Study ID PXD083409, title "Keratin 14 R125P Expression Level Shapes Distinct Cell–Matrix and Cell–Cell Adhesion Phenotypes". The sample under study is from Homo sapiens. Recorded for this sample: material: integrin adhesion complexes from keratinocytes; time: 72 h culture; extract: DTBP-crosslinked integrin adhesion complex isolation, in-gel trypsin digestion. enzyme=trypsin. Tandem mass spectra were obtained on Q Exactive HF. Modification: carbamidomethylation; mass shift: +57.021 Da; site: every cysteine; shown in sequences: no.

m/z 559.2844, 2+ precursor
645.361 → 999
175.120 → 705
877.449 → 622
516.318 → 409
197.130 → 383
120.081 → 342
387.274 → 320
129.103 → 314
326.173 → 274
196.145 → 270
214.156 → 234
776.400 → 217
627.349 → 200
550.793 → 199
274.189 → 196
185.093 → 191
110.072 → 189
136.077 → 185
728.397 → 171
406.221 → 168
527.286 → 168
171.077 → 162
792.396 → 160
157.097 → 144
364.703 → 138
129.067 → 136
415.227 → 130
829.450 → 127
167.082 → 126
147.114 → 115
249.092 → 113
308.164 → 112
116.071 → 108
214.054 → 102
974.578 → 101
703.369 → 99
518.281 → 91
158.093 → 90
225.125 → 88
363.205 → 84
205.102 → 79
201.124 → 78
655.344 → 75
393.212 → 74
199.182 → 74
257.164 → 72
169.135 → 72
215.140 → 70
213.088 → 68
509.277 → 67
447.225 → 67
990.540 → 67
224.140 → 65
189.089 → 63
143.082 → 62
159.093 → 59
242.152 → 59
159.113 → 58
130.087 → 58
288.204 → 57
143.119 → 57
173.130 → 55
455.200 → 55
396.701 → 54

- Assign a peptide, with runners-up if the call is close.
  [-17.0265]-QITM[+15.9949]EELVR (confidence 99%)

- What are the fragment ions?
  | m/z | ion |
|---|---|
| 175.120 | y1 |
| 274.189 | y2 |
| 387.274 | y3 |
| 516.318 | y4 |
| 645.361 | y5 |
| 792.396 | y6 |
| 396.701 | y6++ |
| 447.225 | y7++ |
| 225.125 | b2 |
| 326.173 | b3 |
| 158.093 | y1-NH3 |
| 257.164 | y2-NH3 |
| 627.349 | y5-H2O |
| 728.397 | y6-CH4SO |
| 364.703 | y6-CH4SO++ |
| 829.450 | y7-CH4SO |
| 415.227 | y7-CH4SO++ |
| 308.164 | b3-H2O |
| 455.200 | b4-H2O |
| 197.130 | a2 |
| 527.286 | prec-CH4SO++ |

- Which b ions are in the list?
  b2 and b3.

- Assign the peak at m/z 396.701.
  You are looking at y6++ at m/z 396.701, which corresponds to the last 6 residues (MEELVR), charge 2+.

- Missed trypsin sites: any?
  Missed sites: 0.